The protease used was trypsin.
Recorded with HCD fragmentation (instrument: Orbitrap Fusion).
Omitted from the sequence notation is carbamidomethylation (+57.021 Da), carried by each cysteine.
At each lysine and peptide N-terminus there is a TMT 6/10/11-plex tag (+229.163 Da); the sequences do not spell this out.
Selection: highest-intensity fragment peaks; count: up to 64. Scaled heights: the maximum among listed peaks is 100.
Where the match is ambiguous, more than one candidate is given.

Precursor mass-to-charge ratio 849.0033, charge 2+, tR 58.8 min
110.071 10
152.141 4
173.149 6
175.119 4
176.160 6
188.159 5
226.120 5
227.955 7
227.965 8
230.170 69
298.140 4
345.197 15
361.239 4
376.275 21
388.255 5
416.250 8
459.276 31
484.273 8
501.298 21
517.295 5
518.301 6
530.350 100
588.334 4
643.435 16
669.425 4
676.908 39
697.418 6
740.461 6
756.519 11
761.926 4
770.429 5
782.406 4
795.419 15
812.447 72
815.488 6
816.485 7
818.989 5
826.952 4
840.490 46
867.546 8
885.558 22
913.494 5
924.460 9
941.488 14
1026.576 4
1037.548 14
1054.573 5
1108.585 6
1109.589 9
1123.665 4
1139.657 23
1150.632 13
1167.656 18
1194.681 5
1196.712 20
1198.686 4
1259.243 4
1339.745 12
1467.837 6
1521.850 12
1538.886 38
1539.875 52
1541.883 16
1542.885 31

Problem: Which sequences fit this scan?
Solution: DRPVDELLPGK
P(correct): 0.99
Alternative assignments: n/a

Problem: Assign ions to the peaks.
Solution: [(376.28, "y_1"), (530.35, "y_3"), (643.44, "y_4"), (756.52, "y_5"), (885.56, "y_6"), (1196.71, "y_9"), (676.91, "y_10++"), (345.20, "b_1"), (501.30, "b_2"), (697.42, "b_4"), (812.45, "b_5"), (941.49, "b_6"), (1054.57, "b_7"), (1167.66, "b_8"), (867.55, "y_6-H2O"), (484.27, "b_2-NH3"), (795.42, "b_5-NH3"), (924.46, "b_6-NH3"), (1037.55, "b_7-NH3"), (1150.63, "b_8-NH3"), (669.43, "a_4"), (913.49, "a_6"), (1026.58, "a_7"), (1139.66, "a_8"), (840.49, "prec-NH3++"), (230.17, "tag ion")]

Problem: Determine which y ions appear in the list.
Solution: y1, y3, y4, y5, y6, y9 and y10.

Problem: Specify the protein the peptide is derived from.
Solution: Multifunctional protein r (r, P05990), residues 1948 to 1958 (other genes whose proteins hold it: 1).

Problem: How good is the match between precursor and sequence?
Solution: m/z calculated: 849.0035. Resulting error: -0.3 ppm.